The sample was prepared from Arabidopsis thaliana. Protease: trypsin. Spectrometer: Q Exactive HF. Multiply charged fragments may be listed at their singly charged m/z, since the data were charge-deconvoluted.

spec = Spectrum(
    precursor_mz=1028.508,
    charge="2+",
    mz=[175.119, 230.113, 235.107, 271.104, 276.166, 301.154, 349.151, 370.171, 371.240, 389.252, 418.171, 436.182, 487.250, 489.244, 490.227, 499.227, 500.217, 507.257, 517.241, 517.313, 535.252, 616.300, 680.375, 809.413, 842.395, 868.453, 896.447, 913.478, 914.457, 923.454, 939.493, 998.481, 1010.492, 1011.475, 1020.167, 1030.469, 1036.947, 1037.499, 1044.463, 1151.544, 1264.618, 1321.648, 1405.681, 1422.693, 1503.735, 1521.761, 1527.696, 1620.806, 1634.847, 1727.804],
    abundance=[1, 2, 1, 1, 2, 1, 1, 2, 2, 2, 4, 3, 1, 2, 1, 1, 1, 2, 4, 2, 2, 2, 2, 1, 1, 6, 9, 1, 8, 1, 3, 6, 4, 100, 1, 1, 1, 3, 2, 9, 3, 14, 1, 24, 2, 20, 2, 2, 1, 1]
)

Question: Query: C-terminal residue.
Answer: Arginine (R).

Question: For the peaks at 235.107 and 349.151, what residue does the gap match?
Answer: Between the peaks lies a gap of 114.044, matching asparagine (N), for which the residue mass is 114.043.

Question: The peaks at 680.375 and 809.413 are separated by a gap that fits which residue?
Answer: The step is 129.038; glutamate (E) has residue mass 129.043 and matches it.

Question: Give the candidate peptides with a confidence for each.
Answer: FSNSVVTGLNNNEYQITR
Match probability: 0.99
Alternative assignments: none close

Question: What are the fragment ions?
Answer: 175.119 is y1, 235.107 is b2, 276.166 is y2, 349.151 is b3, 371.240 is y3-H2O, 389.252 is y3, 418.171 is b4-H2O, 436.182 is b4, 507.257 is a5, 517.241 is b5-H2O, 517.313 is y4, 535.252 is b5, 616.300 is b6-H2O, 680.375 is y5, 809.413 is y6, 923.454 is y7, 1037.499 is y8, 1151.544 is y9, 1264.618 is y10, 1321.648 is y11, 1405.681 is y12-NH3, 1422.693 is y12, 1503.735 is y13-H2O, 1521.761 is y13

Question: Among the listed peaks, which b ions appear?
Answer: b2, b3, b4 and b5.

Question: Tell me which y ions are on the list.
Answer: y1, y2, y3, y4, y5, y6, y7, y8, y9, y10, y11, y12 and y13.